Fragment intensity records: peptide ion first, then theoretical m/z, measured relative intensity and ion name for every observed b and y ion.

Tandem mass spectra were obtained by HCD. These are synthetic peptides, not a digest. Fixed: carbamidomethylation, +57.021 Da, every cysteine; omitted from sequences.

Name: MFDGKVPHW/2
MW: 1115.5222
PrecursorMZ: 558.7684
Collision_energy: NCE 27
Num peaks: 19
205.097 290 y1
279.116 370 b2
342.156 200 y2
362.200 70 y6++
394.143 160 b3
419.714 290 y7++
439.209 929 y3
451.165 40 b4
456.723 290 b8++
493.248 659 y8++
538.277 170 y4
579.260 90 b5
666.372 50 y5
678.328 220 b6
723.394 360 y6
775.381 50 b7
838.421 999 y7
912.440 190 b8
985.489 300 y8

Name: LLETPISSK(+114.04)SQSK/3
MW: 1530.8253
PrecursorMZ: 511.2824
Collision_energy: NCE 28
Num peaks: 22
147.113 30 y1
227.175 230 b2
234.145 40 y2
346.190 10 y5++
356.218 20 b3
362.203 10 y3
389.706 40 y6++
433.222 70 y7++
449.235 110 y4
457.266 50 b4
538.291 999 y9++
554.318 70 b5
588.815 310 y10++
653.336 190 y11++
667.403 20 b6
691.373 60 y5
709.878 160 y12++
778.405 160 y6
865.437 470 y7
978.521 60 y8
1075.574 200 y9
1176.622 20 y10

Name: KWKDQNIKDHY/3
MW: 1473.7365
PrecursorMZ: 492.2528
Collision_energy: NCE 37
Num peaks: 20
182.081 621 y1
315.182 324 b2
319.140 999 y2
338.177 81 y5++
400.706 54 b6++
434.167 567 y3
459.227 81 y7++
516.741 81 y8++
558.303 108 b4
562.262 864 y4
580.788 432 y9++
647.339 54 b10++
673.828 189 y10++
675.346 297 y5
686.362 54 b5
789.389 243 y6
913.489 54 b7
917.448 135 y7
1032.474 540 y8
1160.569 81 y9

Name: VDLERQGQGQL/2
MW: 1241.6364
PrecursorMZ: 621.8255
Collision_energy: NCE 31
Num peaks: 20
132.102 166 y1
215.103 476 b2
317.182 71 y3
328.187 119 b3
393.714 143 y7++
457.229 48 b4
463.738 95 b8++
492.249 119 b9++
556.278 119 b10++
613.330 333 b5
630.321 71 y6
741.389 309 b6
786.422 476 y7
798.410 285 b7
915.464 357 y8
926.469 999 b8
983.490 595 b9
1028.548 357 y9
1111.549 262 b10
1143.575 262 y10

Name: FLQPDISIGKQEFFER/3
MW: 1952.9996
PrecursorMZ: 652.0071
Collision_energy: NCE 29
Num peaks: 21
175.119 60 y1
261.160 190 b2
304.162 20 y2
389.218 90 b3
451.230 30 y3
492.251 10 y7++
520.762 60 y8++
577.304 40 y9++
598.298 60 y4
620.820 120 y10++
677.362 160 y11++
727.341 60 y5
734.875 70 y12++
783.402 999 y13++
847.431 80 y14++
855.400 90 y6
903.973 20 y15++
983.495 30 y7
1040.516 160 y8
1153.600 40 y9
1240.632 60 y10

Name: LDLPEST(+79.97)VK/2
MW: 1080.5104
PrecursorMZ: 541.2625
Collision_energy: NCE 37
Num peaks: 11
147.113 150 y1
229.118 999 b2
246.181 120 y2
342.202 30 b3
370.665 320 y6++
427.195 50 y3
514.227 90 y4
643.270 50 y5
740.323 749 y6
853.407 100 y7
968.434 100 y8

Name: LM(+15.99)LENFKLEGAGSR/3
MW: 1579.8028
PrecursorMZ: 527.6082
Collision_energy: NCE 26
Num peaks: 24
175.119 50 y1
195.608 20 y4++
261.127 310 b2
262.151 20 y2
319.172 160 y3
345.182 70 y7++
374.211 90 b3
390.210 170 y4
446.733 110 b7++
447.231 999 y5
503.253 170 b4
539.786 260 y10++
567.797 100 b9++
576.274 779 y6
596.308 40 b10++
604.307 160 y11++
631.826 20 b11++
660.337 20 b12++
660.849 579 y12++
689.358 450 y7
734.367 240 y13++
892.460 100 b7
1005.544 30 b8
1078.564 30 y10

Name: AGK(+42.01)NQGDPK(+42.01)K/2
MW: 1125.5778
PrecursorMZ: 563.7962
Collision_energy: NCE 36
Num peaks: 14
129.066 30 b2
147.113 100 y1
299.171 380 b3
317.218 120 y2
413.214 90 b4
414.271 999 y3
499.767 20 y8++
529.298 50 y4
541.273 30 b5
586.320 220 y5
713.321 20 b7
714.378 80 y6
828.421 300 y7
998.527 10 y8

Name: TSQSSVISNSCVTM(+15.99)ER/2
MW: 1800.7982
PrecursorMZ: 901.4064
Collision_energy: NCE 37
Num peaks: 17
175.119 723 y1
189.087 172 b2
304.162 276 y2
317.146 310 b3
404.178 276 b4
451.197 103 y3
552.245 379 y4
590.278 69 b6
651.313 69 y5
811.344 207 y6
898.376 241 y7
1012.419 276 y8
1099.451 999 y9
1212.535 827 y10
1311.603 103 y11
1398.635 172 y12
1485.667 172 y13

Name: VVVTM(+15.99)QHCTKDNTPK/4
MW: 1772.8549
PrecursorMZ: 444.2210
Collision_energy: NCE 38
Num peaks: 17
147.113 220 y1
199.144 350 b2
244.166 999 y2
345.213 90 y3
459.256 150 y4
482.232 70 y8++
492.891 50 y12+++
550.761 220 y9++
574.283 140 y5
614.791 50 y10++
688.308 110 y11++
702.378 80 y6
738.832 170 y12++
788.366 20 y13++
803.426 110 y7
963.456 180 y8
1100.515 120 y9